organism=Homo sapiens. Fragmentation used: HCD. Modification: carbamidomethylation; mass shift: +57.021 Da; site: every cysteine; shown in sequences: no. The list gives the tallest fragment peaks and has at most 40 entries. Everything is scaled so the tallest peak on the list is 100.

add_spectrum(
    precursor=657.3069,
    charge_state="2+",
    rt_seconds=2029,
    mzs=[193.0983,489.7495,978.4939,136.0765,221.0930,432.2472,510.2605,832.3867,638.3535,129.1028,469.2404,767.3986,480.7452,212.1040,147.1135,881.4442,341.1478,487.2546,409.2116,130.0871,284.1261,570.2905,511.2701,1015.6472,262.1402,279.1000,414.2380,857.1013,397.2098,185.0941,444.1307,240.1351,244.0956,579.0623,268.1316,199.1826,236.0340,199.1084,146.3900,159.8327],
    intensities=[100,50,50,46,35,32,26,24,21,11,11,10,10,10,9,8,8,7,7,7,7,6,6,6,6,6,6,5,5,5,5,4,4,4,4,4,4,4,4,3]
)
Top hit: GYDPNEKTFDK, high
PTMs: none | Molecular formula: C58H84N14O21 | Precursor error: +4.3 ppm | Matched intensity: 76% | Bond coverage: 9 of 10 | Source protein: Propionyl-CoA carboxylase alpha chain, mitochondrial (PCCA, P05165) | Protein positions: 55-65 | Species: Homo sapiens
Ion assignments: y1-H2O+ 129.1028, y1-NH3+ 130.0871, Y immonium 136.0765, y1+ 147.1135, a2+ 193.0983, int. PN 212.1040, b2+ 221.0930, int. NE 244.0956, y2+ 262.1402, int. YD 279.1000, int. PNE 341.1478, y3+ 409.2116, int. PNEK 469.2404, y8-H2O++ 480.7452, y8++ 489.7495, y4+ 510.2605, int. PNEKT 570.2905, y5+ 638.3535, y6+ 767.3986, y7+ 881.4442, y8+ 978.4939